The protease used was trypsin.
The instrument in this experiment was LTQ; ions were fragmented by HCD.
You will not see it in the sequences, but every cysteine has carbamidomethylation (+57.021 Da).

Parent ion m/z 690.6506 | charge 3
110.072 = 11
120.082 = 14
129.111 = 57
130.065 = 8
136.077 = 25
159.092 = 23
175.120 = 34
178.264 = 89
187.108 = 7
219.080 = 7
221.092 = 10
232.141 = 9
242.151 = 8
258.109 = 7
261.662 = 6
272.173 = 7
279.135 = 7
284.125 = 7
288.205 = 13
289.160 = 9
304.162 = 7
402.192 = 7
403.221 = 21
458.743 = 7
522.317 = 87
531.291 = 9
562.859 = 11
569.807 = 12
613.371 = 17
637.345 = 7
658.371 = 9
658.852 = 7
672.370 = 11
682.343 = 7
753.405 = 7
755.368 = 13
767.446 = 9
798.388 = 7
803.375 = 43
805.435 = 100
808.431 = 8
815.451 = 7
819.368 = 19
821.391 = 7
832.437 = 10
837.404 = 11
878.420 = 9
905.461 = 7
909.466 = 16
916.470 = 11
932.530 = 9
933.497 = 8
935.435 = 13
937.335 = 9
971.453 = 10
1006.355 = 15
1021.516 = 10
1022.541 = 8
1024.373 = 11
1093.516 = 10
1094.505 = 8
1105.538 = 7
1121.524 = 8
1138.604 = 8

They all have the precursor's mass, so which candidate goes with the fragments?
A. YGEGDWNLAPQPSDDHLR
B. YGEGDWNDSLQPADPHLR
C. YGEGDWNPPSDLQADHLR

B fits best. b and y ions matched: 3 for A, 11 for B and 3 for C.

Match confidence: 99%
Peaks accounted for: 110.072 Imm-H, 136.077 Imm-Y, 159.092 Imm-W, 175.120 y1, 221.092 b2, 261.662 y4 2+, 284.125 internal-PAD, 288.205 y2, 403.221 y7 2+, 458.743 y8-NH3 2+, 522.317 y4, 637.345 y5, 805.435 y7, 916.470 y8-NH3, 933.497 y8, 937.335 b8, 1006.355 b9-H2O, 1024.373 b9